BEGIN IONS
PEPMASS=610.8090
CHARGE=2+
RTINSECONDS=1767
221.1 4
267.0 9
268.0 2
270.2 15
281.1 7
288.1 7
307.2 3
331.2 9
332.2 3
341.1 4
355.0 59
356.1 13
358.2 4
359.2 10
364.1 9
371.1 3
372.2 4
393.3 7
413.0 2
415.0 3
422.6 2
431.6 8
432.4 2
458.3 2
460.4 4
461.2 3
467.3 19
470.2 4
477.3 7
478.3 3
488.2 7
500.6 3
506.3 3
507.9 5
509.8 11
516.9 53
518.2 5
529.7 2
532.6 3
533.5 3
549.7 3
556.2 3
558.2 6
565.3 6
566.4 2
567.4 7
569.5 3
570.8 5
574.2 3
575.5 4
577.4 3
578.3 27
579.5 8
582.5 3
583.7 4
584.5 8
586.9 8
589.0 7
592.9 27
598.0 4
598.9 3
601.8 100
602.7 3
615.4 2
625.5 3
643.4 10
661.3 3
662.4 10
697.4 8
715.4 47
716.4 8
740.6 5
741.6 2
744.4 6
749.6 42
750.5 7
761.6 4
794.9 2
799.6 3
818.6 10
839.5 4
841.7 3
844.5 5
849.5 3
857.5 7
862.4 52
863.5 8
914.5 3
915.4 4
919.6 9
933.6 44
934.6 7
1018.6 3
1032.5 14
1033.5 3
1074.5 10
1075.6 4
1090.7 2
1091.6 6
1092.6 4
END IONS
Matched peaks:
| m/z | ion |
|---|---|
| 307.2 | y2 +C[+57.0215]K |
| 364.1 | y3 +G |
| 477.3 | y4 +L |
| 578.3 | y5 +T |
| 715.4 | y6 +H |
| 862.4 | y7 +F |
| 933.6 | y8 +A |
| 467.3 | y8^2 |
| 1032.5 | y9 +V |
| 516.9 | y9^2 |
| 288.1 | b3 +STV |
| 359.2 | b4 +A |
| 506.3 | b5 +F |
| 643.4 | b6 +H |
| 744.4 | b7 +T |
| 857.5 | b8 +L |
| 914.5 | b9 +G |
| 1074.5 | b10 +C[+57.0215] |
| 697.4 | y6-H2O |
| 844.5 | y7-H2O |
| 915.4 | y8-H2O |
| 270.2 | b3-H2O |
| 341.1 | b4-H2O |
| 488.2 | b5-H2O |
| 839.5 | b8-H2O |
| 331.2 | a4 |
| 601.8 | precursor-H2O^2 |
| 478.3 | y4+i |
| 716.4 | y6+i |
| 863.5 | y7+i |
| 934.6 | y8+i |
| 1033.5 | y9+i |
| 1075.6 | b10+i |
Candidates, best first:
  STVAFHTLGC[+57.0215]K (99%)
Chemical formula: C53H85N15O16S; Calculated mass: 1219.6019 Da; Precursor mass error: +1.2 ppm; Share of listed intensity explained: 55%; Cleavages seen: 9 of 10; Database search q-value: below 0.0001; Protein: Threonylcarbamoyladenosine tRNA methylthiotransferase MtaB (NWMN_1479, A0A0H3K8E8)

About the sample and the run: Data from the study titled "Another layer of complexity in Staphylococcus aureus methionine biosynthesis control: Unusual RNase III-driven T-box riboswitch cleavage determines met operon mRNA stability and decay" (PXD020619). The sample material stems from Staphylococcus aureus subsp. aureus str. Newman. The sample: strain: Newman; material: cells; medium: chemically defined medium without methionine; treatment: methionine addition after methionine deprivation; dose: 10 mM methionine; time: 60 min after methionine addition; method: Orbitrap Elite, label-free. Digested with trypsin. Fragmentation by CID. Fragments were measured at unit resolution, so match them within 0.5 m/z.